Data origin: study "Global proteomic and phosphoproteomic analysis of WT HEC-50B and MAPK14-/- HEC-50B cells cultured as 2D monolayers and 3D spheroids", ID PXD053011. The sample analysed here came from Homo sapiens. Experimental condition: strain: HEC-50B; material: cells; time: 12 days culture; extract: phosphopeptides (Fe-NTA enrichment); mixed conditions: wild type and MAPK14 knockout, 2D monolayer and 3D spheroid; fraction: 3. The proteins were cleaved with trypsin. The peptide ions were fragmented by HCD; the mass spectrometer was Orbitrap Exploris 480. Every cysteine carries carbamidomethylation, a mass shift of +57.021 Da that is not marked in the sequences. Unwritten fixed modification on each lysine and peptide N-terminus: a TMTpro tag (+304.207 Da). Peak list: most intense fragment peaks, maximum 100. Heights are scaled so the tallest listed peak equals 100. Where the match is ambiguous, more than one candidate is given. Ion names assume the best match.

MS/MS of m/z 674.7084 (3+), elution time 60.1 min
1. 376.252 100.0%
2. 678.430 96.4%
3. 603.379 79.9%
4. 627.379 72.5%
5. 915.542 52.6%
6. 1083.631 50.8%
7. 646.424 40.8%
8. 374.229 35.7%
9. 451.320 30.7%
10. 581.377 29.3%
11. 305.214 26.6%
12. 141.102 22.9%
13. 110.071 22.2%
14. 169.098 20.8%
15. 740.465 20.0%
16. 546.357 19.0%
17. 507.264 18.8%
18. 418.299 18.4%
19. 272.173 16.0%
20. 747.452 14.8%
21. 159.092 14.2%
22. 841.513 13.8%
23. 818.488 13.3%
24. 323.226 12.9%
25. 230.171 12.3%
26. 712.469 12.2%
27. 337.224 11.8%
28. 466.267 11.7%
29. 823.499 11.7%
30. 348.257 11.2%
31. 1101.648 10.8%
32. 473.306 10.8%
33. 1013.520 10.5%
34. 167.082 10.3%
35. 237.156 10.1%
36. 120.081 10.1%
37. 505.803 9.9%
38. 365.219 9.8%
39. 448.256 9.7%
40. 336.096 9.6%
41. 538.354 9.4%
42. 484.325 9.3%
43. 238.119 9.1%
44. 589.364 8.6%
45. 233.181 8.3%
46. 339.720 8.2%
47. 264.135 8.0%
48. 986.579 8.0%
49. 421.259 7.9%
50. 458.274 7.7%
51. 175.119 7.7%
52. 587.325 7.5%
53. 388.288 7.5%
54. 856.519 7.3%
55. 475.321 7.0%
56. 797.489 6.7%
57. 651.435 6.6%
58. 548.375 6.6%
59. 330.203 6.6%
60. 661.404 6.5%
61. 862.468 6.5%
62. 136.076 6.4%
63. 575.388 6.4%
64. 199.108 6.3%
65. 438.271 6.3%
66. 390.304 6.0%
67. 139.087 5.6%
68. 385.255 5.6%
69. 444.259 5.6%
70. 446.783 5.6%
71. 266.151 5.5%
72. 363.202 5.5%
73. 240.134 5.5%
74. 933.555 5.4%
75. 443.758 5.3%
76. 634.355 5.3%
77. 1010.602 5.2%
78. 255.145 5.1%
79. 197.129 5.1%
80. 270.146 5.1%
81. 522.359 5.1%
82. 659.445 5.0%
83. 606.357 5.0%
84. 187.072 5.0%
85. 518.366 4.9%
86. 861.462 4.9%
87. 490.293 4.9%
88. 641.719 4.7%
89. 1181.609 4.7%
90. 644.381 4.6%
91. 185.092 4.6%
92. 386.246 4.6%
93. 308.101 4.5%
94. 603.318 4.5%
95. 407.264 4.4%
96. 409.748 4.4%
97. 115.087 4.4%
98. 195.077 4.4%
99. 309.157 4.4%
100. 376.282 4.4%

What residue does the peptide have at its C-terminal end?
R (arginine).

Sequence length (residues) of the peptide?
It contains 17 residues.

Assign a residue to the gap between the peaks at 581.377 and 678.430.
The observed gap, 97.053, agrees with the residue mass of proline (P), 97.053.

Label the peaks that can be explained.
175.119 (y1) | 272.173 (y2) | 385.255 (y3) | 484.325 (y4) | 581.377 (y5) | 678.430 (y6) | 339.720 (y6(2+)) | 1013.520 (y9) | 507.264 (y9(2+)) | 1181.609 (y11) | 376.252 (b1) | 473.306 (b2) | 627.379 (b4) | 740.465 (b5) | 841.513 (b6) | 255.145 (y2-17) | 661.404 (y6-17) | 747.452 (y7-98) | 374.229 (y7-98(2+)) | 818.488 (y8-98) | 409.748 (y8-98(2+)) | 915.542 (y9-98) | 458.274 (y9-98(2+)) | 986.579 (y10-98) | 1083.631 (y11-98) | 823.499 (b6-18) | 348.257 (a1) | 712.469 (a5) | 141.102 (internal PA-28) | 169.098 (internal PA) | 197.129 (internal PV) | 199.108 (internal TP) | 240.134 (internal APA) | 266.151 (internal PAP) | 270.146 (internal TPA) | 336.096 (internal PAS[+79.9663]) | 365.219 (internal PPGL) | 407.264 (internal PPVL) | 466.267 (internal PPGLT) | 305.214 (tag ion)

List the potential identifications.
APPGLTPAPAS[+79.9663]PPVLPR
Posterior probability: 0.99

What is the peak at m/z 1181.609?
m/z 1181.609 represents y11, namely the last 11 residues (PAPASPPVLPR), charge 1+.

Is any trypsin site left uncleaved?
None.

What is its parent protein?
Apical junction component 1 homolog (AJM1, C9J069), residues 99 to 115.

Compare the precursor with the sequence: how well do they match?
From the calculated m/z, 674.7085, an error of -0.1 ppm follows.